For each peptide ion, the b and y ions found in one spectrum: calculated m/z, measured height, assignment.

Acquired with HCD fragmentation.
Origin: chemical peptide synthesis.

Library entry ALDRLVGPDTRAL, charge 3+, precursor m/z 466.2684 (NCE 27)
mz=132.102 | int=13 | annotation=y1
mz=185.128 | int=87 | annotation=b2
mz=203.139 | int=8 | annotation=y2
mz=228.632 | int=12 | annotation=b4^2
mz=230.648 | int=3 | annotation=y4^2
mz=285.174 | int=21 | annotation=b5^2
mz=300.155 | int=7 | annotation=b3
mz=334.708 | int=13 | annotation=b6^2
mz=336.687 | int=477 | annotation=y6^2
mz=359.240 | int=16 | annotation=y3
mz=363.219 | int=11 | annotation=b7^2
mz=365.198 | int=225 | annotation=y7^2
mz=414.732 | int=8 | annotation=y8^2
mz=456.257 | int=63 | annotation=b4
mz=460.288 | int=298 | annotation=y4
mz=549.325 | int=84 | annotation=y10^2
mz=569.341 | int=215 | annotation=b5
mz=575.315 | int=262 | annotation=y5
mz=597.833 | int=31 | annotation=b11^2
mz=606.838 | int=1000 | annotation=y11^2
mz=633.352 | int=4 | annotation=b12^2
mz=663.380 | int=232 | annotation=y12^2
mz=668.409 | int=250 | annotation=b6
mz=672.367 | int=159 | annotation=y6
mz=725.430 | int=227 | annotation=b7
mz=729.389 | int=340 | annotation=y7
mz=828.457 | int=15 | annotation=y8
mz=941.541 | int=5 | annotation=y9

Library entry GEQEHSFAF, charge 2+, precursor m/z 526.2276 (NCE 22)
mz=166.086 | int=813 | annotation=y1
mz=187.071 | int=108 | annotation=b2
mz=237.123 | int=292 | annotation=y2
mz=315.130 | int=20 | annotation=b3
mz=384.192 | int=7 | annotation=y3
mz=408.170 | int=29 | annotation=b7^2
mz=433.196 | int=76 | annotation=y7^2
mz=443.688 | int=235 | annotation=b8^2
mz=471.224 | int=8 | annotation=y4
mz=497.717 | int=27 | annotation=y8^2
mz=581.231 | int=34 | annotation=b5
mz=608.283 | int=30 | annotation=y5
mz=668.263 | int=33 | annotation=b6
mz=737.325 | int=43 | annotation=y6
mz=815.332 | int=311 | annotation=b7
mz=865.384 | int=138 | annotation=y7
mz=886.369 | int=1000 | annotation=b8

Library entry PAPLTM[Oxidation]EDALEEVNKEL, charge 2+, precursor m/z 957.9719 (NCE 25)
mz=169.097 | int=40 | annotation=b2
mz=266.150 | int=14 | annotation=b3
mz=379.234 | int=46 | annotation=b4
mz=389.239 | int=66 | annotation=y3
mz=480.282 | int=20 | annotation=b5
mz=503.282 | int=109 | annotation=y4
mz=602.351 | int=41 | annotation=y5
mz=627.317 | int=27 | annotation=b6
mz=731.393 | int=67 | annotation=y6
mz=756.360 | int=26 | annotation=b7
mz=768.859 | int=6 | annotation=y13^2
mz=827.903 | int=13 | annotation=b15^2
mz=860.436 | int=76 | annotation=y7
mz=871.387 | int=47 | annotation=b8
mz=873.927 | int=1000 | annotation=y15^2
mz=892.425 | int=334 | annotation=b16^2
mz=909.445 | int=66 | annotation=y16^2
mz=942.424 | int=31 | annotation=b9
mz=973.520 | int=36 | annotation=y8
mz=1044.557 | int=47 | annotation=y9
mz=1055.508 | int=50 | annotation=b10
mz=1159.584 | int=21 | annotation=y10
mz=1184.550 | int=51 | annotation=b11
mz=1288.627 | int=25 | annotation=y11
mz=1313.593 | int=51 | annotation=b12
mz=1412.661 | int=58 | annotation=b13
mz=1435.662 | int=23 | annotation=y12
mz=1526.704 | int=27 | annotation=b14
mz=1536.710 | int=32 | annotation=y13
mz=1746.847 | int=17 | annotation=y15

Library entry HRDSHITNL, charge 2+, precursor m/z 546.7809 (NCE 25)
mz=246.145 | int=210 | annotation=y2
mz=294.167 | int=46 | annotation=b2
mz=317.146 | int=122 | annotation=b5^2
mz=347.193 | int=330 | annotation=y3
mz=373.688 | int=245 | annotation=b6^2
mz=409.194 | int=89 | annotation=b3
mz=424.212 | int=583 | annotation=b7^2
mz=460.277 | int=65 | annotation=y4
mz=481.234 | int=1000 | annotation=b8^2
mz=597.336 | int=49 | annotation=y5
mz=633.285 | int=321 | annotation=b5
mz=746.369 | int=705 | annotation=b6
mz=799.394 | int=46 | annotation=y7
mz=847.417 | int=174 | annotation=b7

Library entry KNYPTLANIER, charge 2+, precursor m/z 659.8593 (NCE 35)
mz=175.119 | int=183 | annotation=y1
mz=243.145 | int=119 | annotation=b2
mz=304.162 | int=27 | annotation=y2
mz=406.208 | int=155 | annotation=b3
mz=417.246 | int=24 | annotation=y3
mz=457.259 | int=85 | annotation=y8^2
mz=503.261 | int=4 | annotation=b4
mz=531.289 | int=51 | annotation=y4
mz=538.790 | int=15 | annotation=y9^2
mz=602.326 | int=127 | annotation=y5
mz=604.309 | int=3 | annotation=b5
mz=715.410 | int=90 | annotation=y6
mz=717.393 | int=5 | annotation=b6
mz=788.430 | int=4 | annotation=b7
mz=816.457 | int=158 | annotation=y7
mz=902.473 | int=9 | annotation=b8
mz=913.510 | int=1000 | annotation=y8
mz=1015.557 | int=4 | annotation=b9
mz=1076.573 | int=280 | annotation=y9
mz=1144.600 | int=4 | annotation=b10
mz=1190.616 | int=207 | annotation=y10

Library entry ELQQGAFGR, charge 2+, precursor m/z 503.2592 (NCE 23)
mz=175.119 | int=28 | annotation=y1
mz=232.140 | int=278 | annotation=y2
mz=243.134 | int=115 | annotation=b2
mz=318.167 | int=46 | annotation=y6^2
mz=371.193 | int=121 | annotation=b3
mz=379.209 | int=448 | annotation=y3
mz=382.196 | int=369 | annotation=y7^2
mz=438.738 | int=61 | annotation=y8^2
mz=450.246 | int=164 | annotation=y4
mz=499.251 | int=52 | annotation=b4
mz=507.267 | int=1000 | annotation=y5
mz=556.273 | int=21 | annotation=b5
mz=627.310 | int=22 | annotation=b6
mz=635.326 | int=815 | annotation=y6
mz=763.385 | int=357 | annotation=y7
mz=774.378 | int=10 | annotation=b7
mz=831.400 | int=3 | annotation=b8
mz=876.469 | int=5 | annotation=y8

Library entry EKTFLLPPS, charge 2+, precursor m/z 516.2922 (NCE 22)
mz=203.103 | int=170 | annotation=y2
mz=258.145 | int=12 | annotation=b2
mz=300.155 | int=1000 | annotation=y3
mz=359.193 | int=7 | annotation=b3
mz=366.718 | int=5 | annotation=b6^2
mz=413.239 | int=57 | annotation=y4
mz=415.245 | int=36 | annotation=b7^2
mz=463.771 | int=9 | annotation=b8^2
mz=506.261 | int=6 | annotation=b4
mz=526.324 | int=4 | annotation=y5
mz=619.345 | int=31 | annotation=b5
mz=673.392 | int=2 | annotation=y6
mz=732.429 | int=302 | annotation=b6
mz=774.440 | int=14 | annotation=y7
mz=829.482 | int=67 | annotation=b7

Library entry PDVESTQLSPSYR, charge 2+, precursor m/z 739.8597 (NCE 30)
mz=175.119 | int=423 | annotation=y1
mz=213.087 | int=1000 | annotation=b2
mz=312.155 | int=384 | annotation=b3
mz=441.198 | int=567 | annotation=b4
mz=522.267 | int=650 | annotation=y4
mz=609.299 | int=749 | annotation=y5
mz=722.383 | int=875 | annotation=y6
mz=850.442 | int=521 | annotation=y7
mz=951.489 | int=688 | annotation=y8
mz=1038.521 | int=638 | annotation=y9
mz=1167.564 | int=451 | annotation=y10
mz=1266.632 | int=308 | annotation=y11
mz=1381.659 | int=210 | annotation=y12

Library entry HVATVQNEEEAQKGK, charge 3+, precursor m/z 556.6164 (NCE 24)
mz=147.113 | int=21 | annotation=y1
mz=204.134 | int=99 | annotation=y2
mz=237.135 | int=334 | annotation=b2
mz=254.648 | int=29 | annotation=b5^2
mz=266.166 | int=25 | annotation=y5^2
mz=308.172 | int=27 | annotation=b3
mz=318.677 | int=93 | annotation=b6^2
mz=330.687 | int=30 | annotation=y6^2
mz=332.229 | int=53 | annotation=y3
mz=375.698 | int=91 | annotation=b7^2
mz=395.209 | int=63 | annotation=y7^2
mz=409.219 | int=84 | annotation=b4
mz=440.220 | int=115 | annotation=b8^2
mz=459.730 | int=45 | annotation=y8^2
mz=460.288 | int=38 | annotation=y4
mz=504.741 | int=33 | annotation=b9^2
mz=508.288 | int=209 | annotation=b5
mz=516.751 | int=113 | annotation=y9^2
mz=531.325 | int=120 | annotation=y5
mz=569.262 | int=38 | annotation=b10^2
mz=580.781 | int=62 | annotation=y10^2
mz=604.781 | int=18 | annotation=b11^2
mz=630.315 | int=35 | annotation=y11^2
mz=636.346 | int=235 | annotation=b6
mz=660.367 | int=200 | annotation=y6
mz=680.839 | int=73 | annotation=y12^2
mz=716.357 | int=1000 | annotation=y13^2
mz=750.389 | int=94 | annotation=b7
mz=761.368 | int=33 | annotation=b14^2
mz=765.892 | int=291 | annotation=y14^2
mz=789.410 | int=231 | annotation=y7
mz=879.432 | int=68 | annotation=b8
mz=918.453 | int=82 | annotation=y8
mz=1008.474 | int=33 | annotation=b9
mz=1032.496 | int=107 | annotation=y9
mz=1137.517 | int=12 | annotation=b10
mz=1160.554 | int=10 | annotation=y10
mz=1208.554 | int=11 | annotation=b11
mz=1259.623 | int=5 | annotation=y11
mz=1336.613 | int=14 | annotation=b12

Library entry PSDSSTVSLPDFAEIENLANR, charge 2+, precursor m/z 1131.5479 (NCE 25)
mz=175.119 | int=32 | annotation=y1
mz=289.162 | int=39 | annotation=y2
mz=300.119 | int=72 | annotation=b3
mz=360.199 | int=71 | annotation=y3
mz=387.151 | int=91 | annotation=b4
mz=474.183 | int=52 | annotation=b5
mz=575.231 | int=60 | annotation=b6
mz=646.318 | int=42 | annotation=y11^2
mz=716.369 | int=71 | annotation=y6
mz=761.331 | int=133 | annotation=b8
mz=829.453 | int=59 | annotation=y7
mz=874.415 | int=221 | annotation=b9
mz=958.495 | int=59 | annotation=y8
mz=1029.532 | int=97 | annotation=y9
mz=1039.505 | int=27 | annotation=y19^2
mz=1086.495 | int=33 | annotation=b11
mz=1176.601 | int=74 | annotation=y10
mz=1388.680 | int=1000 | annotation=y12
mz=1501.765 | int=139 | annotation=y13
mz=1588.797 | int=329 | annotation=y14
mz=1687.865 | int=55 | annotation=y15

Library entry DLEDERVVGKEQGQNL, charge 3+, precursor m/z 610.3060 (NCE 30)
mz=132.102 | int=157 | annotation=y1
mz=229.118 | int=677 | annotation=b2
mz=246.145 | int=188 | annotation=y2
mz=358.161 | int=64 | annotation=b3
mz=374.203 | int=13 | annotation=y3
mz=379.669 | int=47 | annotation=b6^2
mz=429.204 | int=27 | annotation=b7^2
mz=431.225 | int=16 | annotation=y4
mz=473.188 | int=19 | annotation=b4
mz=478.738 | int=8 | annotation=b8^2
mz=559.283 | int=21 | annotation=y5
mz=571.296 | int=13 | annotation=b10^2
mz=635.817 | int=26 | annotation=b11^2
mz=678.865 | int=295 | annotation=y12^2
mz=688.326 | int=18 | annotation=y6
mz=699.847 | int=46 | annotation=b12^2
mz=728.357 | int=242 | annotation=b13^2
mz=736.379 | int=465 | annotation=y13^2
mz=758.332 | int=94 | annotation=b6
mz=792.387 | int=506 | annotation=b14^2
mz=800.900 | int=1000 | annotation=y14^2
mz=816.421 | int=14 | annotation=y7
mz=849.408 | int=173 | annotation=b15^2
mz=857.400 | int=156 | annotation=b7
mz=873.442 | int=125 | annotation=y8
mz=956.468 | int=155 | annotation=b8
mz=972.511 | int=24 | annotation=y9
mz=1013.490 | int=45 | annotation=b9
mz=1071.579 | int=7 | annotation=y10
mz=1141.585 | int=27 | annotation=b10
mz=1270.627 | int=7 | annotation=b11

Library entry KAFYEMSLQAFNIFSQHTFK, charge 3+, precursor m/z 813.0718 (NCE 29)
mz=147.113 | int=336 | annotation=y1
mz=200.139 | int=123 | annotation=b2
mz=294.181 | int=99 | annotation=y2
mz=447.727 | int=116 | annotation=y7^2
mz=504.269 | int=126 | annotation=y8^2
mz=510.271 | int=88 | annotation=b4
mz=532.288 | int=183 | annotation=y4
mz=549.768 | int=208 | annotation=b9^2
mz=561.291 | int=188 | annotation=y9^2
mz=585.287 | int=280 | annotation=b10^2
mz=634.825 | int=105 | annotation=y10^2
mz=639.314 | int=161 | annotation=b5
mz=660.346 | int=106 | annotation=y5
mz=670.343 | int=156 | annotation=y11^2
mz=734.373 | int=88 | annotation=y12^2
mz=747.378 | int=469 | annotation=y6
mz=770.354 | int=299 | annotation=b6
mz=772.384 | int=178 | annotation=b13^2
mz=857.386 | int=310 | annotation=b7
mz=894.447 | int=1000 | annotation=y7
mz=953.464 | int=99 | annotation=b16^2
mz=970.470 | int=330 | annotation=b8
mz=1007.531 | int=353 | annotation=y8
mz=1098.529 | int=452 | annotation=b9
mz=1121.574 | int=479 | annotation=y9
mz=1169.566 | int=456 | annotation=b10
mz=1268.642 | int=265 | annotation=y10
mz=1339.679 | int=172 | annotation=y11
mz=1430.677 | int=139 | annotation=b12

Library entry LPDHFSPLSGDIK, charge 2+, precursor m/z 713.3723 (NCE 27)
mz=147.113 | int=237 | annotation=y1
mz=211.144 | int=20 | annotation=b2
mz=260.197 | int=465 | annotation=y2
mz=326.171 | int=91 | annotation=b3
mz=375.224 | int=23 | annotation=y3
mz=432.245 | int=29 | annotation=y4
mz=463.230 | int=146 | annotation=b4
mz=519.277 | int=66 | annotation=y5
mz=550.790 | int=487 | annotation=y10^2
mz=583.777 | int=130 | annotation=b11^2
mz=608.304 | int=156 | annotation=y11^2
mz=610.298 | int=179 | annotation=b5
mz=656.830 | int=1000 | annotation=y12^2
mz=697.330 | int=150 | annotation=b6
mz=729.414 | int=182 | annotation=y7
mz=816.446 | int=392 | annotation=y8
mz=907.467 | int=74 | annotation=b8
mz=963.515 | int=414 | annotation=y9
mz=994.499 | int=24 | annotation=b9
mz=1100.573 | int=126 | annotation=y10
mz=1166.548 | int=682 | annotation=b11
mz=1215.600 | int=183 | annotation=y11
mz=1279.632 | int=181 | annotation=b12